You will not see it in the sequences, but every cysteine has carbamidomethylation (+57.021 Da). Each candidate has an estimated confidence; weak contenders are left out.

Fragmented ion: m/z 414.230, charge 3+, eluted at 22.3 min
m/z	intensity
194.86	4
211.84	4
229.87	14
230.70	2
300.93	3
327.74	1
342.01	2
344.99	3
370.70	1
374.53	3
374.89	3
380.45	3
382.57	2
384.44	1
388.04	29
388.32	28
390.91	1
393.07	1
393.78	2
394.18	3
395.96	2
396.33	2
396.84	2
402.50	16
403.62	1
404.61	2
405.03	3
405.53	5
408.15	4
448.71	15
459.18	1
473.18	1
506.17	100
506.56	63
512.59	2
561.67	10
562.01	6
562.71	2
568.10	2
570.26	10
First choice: TQDGRPIANIR
Confidence: toss-up, 50%
Not ruled out: TQDGRPIANLR (toss-up, 50%)
The sequence fits with Ile and with Leu.
Neutral mass: 1239.668 Da
Ion assignments for the leading candidate: 506.17 -> y9++, 402.50 -> y3 or b4, 448.71 -> y8++, 561.67 -> y10-H2O++ or y10-NH3++, 570.26 -> y10++

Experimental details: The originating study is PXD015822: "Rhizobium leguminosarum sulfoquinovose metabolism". In terms of species, the sample is from Rhizobium cf. leguminosarum. Sample conditions: material: whole cell lysate; treatment: sulfoquinovose. Digest: trypsin. Recorded with CID fragmentation (instrument: LTQ Orbitrap Elite). Low-resolution MS/MS; allow 0.5 m/z on fragment masses.